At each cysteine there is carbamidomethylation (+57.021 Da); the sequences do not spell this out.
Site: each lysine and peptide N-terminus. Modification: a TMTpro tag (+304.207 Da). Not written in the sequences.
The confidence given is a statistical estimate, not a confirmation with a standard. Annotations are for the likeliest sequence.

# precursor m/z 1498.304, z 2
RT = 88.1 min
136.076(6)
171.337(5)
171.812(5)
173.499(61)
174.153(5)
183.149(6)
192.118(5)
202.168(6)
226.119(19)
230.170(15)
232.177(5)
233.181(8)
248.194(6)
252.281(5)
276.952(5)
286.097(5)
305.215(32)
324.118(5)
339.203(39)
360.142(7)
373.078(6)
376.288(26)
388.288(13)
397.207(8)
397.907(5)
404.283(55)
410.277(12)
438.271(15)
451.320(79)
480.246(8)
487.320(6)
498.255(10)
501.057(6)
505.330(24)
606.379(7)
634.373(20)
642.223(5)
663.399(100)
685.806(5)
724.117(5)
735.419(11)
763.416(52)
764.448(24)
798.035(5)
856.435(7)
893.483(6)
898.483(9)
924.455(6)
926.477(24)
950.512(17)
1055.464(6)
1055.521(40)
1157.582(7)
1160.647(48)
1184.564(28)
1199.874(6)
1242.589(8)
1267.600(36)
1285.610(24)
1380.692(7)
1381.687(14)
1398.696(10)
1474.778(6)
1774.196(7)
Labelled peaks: {"imm. Y": 136.08, "int. PQ": 226.12, "whole tag": 305.22, "int. IPQ": 339.20, "int. TEE": 360.14, "a1+": 376.29, "int. PIGE": 397.21, "b1+": 404.28, "int. PQLV": 438.27, "y1+": 451.32, "b2-H2O+": 487.32, "int. PIGET": 498.26, "b2+": 505.33, "a3+": 606.38, "b3+": 634.37, "y3+": 663.40, "a4+": 735.42, "b4+": 763.42, "y4+": 764.45, "y5+": 893.48, "a5+": 898.48, "b5+": 926.48, "y6+": 950.51, "b6+": 1055.52, "y8+": 1160.65, "b7+": 1184.56, "b8-H2O+": 1267.60, "b8+": 1285.61, "b9-H2O+": 1380.69, "b9+": 1398.70}
Assignment: VTEEYEETIPQLVPIGETPDK
How sure: 0.99
Other contenders: none found
Molecular formula: C122[13C]14H217N25[15N]4O45
Calculated monoisotopic mass: 2994.5934 Da
Explained intensity: 73%
Bond coverage: 15 of 20
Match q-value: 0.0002
Observed mass: 2994.593 Da

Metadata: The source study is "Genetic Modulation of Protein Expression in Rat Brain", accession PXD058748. Species: Rattus norvegicus. Sample details: material: whole brain. The protein sample was treated with trypsin for digestion. Instrument and fragmentation method: Orbitrap Fusion, HCD.